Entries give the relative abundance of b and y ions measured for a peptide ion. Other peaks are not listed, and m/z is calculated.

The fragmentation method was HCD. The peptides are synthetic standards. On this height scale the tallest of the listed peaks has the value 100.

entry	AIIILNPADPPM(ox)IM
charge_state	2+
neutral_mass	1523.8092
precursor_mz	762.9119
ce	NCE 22
# mz RA Ion
150.058 5 y_1
185.128 4 b_2
263.142 23 y_2
298.213 22 b_3
410.178 2 y_3
411.297 42 b_4
507.231 5 y_4
524.381 36 b_5
604.283 100 y_5
638.424 50 b_6
719.310 10 y_6
806.513 5 b_8
887.400 75 y_8
921.540 34 b_9
1001.443 18 y_9
1018.593 2 b_10
1114.527 6 y_10
1227.611 3 y_11
1262.681 14 b_12
1375.765 2 b_13

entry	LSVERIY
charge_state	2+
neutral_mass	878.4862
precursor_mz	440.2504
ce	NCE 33
# mz RA Ion
182.081 9 y_1
201.123 14 b_2
295.165 1 y_2
340.192 2 y_5^2
451.266 12 y_3
580.309 35 y_4
585.336 8 b_5
679.377 64 y_5
698.420 2 b_6
766.409 100 y_6

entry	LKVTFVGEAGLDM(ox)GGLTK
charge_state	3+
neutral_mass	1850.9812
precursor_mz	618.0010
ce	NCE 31
# mz RA Ion
147.113 15 y_1
242.186 16 b_2
248.160 21 y_2
311.665 3 y_6^2
341.255 8 b_3
361.245 5 y_3
369.179 10 y_7^2
418.266 8 y_4
425.721 16 y_8^2
437.755 4 b_8^2
442.302 4 b_4
454.231 8 y_9^2
475.287 34 y_5
489.750 11 y_10^2
558.327 15 b_11^2
589.371 16 b_5
622.323 38 y_6
688.439 20 b_6
737.350 100 y_7
745.461 16 b_7
850.434 20 y_8
869.956 1 y_17^2
874.503 31 b_8
907.455 62 y_9
945.540 7 b_9
978.492 25 y_10
1002.562 22 b_10
1107.535 2 y_11
1115.646 1 b_11
1164.557 10 y_12

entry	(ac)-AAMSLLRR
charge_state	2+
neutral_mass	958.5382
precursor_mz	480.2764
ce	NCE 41
# mz RA Ion
175.119 100 y_1
185.092 36 b_2
279.198 3 y_4^2
316.133 10 b_3
322.714 5 y_5^2
388.234 5 y_6^2
403.165 5 b_4
423.753 12 y_7^2
444.304 3 y_3
557.388 4 y_4
644.420 8 y_5
775.461 3 y_6
785.434 3 b_7

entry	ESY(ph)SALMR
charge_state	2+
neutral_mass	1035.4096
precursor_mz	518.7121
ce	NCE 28
# mz RA Ion
175.119 34 y_1
217.082 5 b_2
306.159 62 y_2
419.243 60 y_3
454.191 16 y_7^2
460.112 16 b_3
490.281 47 y_4
577.313 100 y_5
820.342 44 y_6
907.374 11 y_7

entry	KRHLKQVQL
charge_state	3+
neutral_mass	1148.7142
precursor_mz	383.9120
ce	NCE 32
# mz RA Ion
132.102 80 y_1
211.635 7 b_3^2
268.177 28 b_4^2
285.203 8 b_2
332.224 24 b_5^2
396.254 100 b_6^2
422.262 14 b_3
445.788 54 b_7^2
509.817 7 b_8^2
535.346 41 b_4
663.441 29 b_5
791.500 13 b_6

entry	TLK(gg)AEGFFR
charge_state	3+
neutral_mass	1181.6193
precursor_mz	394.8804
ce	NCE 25
# mz RA Ion
175.119 12 y_1
215.139 21 b_2
229.142 8 b_3^2
235.132 6 y_3^2
263.642 2 y_4^2
264.661 3 b_4^2
322.187 43 y_2
329.182 3 b_5^2
363.682 1 y_6^2
457.277 9 b_3
469.256 19 y_3
484.751 49 y_7^2
526.277 100 y_4
528.314 5 b_4
541.293 10 y_8^2
655.320 37 y_5
657.357 3 b_5
714.378 2 b_6
726.357 33 y_6

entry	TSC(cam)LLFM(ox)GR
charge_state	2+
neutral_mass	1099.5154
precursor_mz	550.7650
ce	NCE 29
# mz RA Ion
175.119 3 y_1
189.087 20 b_2
232.140 11 y_2
320.168 1 y_5^2
349.118 21 b_3
379.176 17 y_3
456.725 34 y_7^2
462.202 7 b_4
500.241 5 y_8^2
526.244 92 y_4
639.328 100 y_5
752.412 54 y_6
912.443 36 y_7
999.475 3 y_8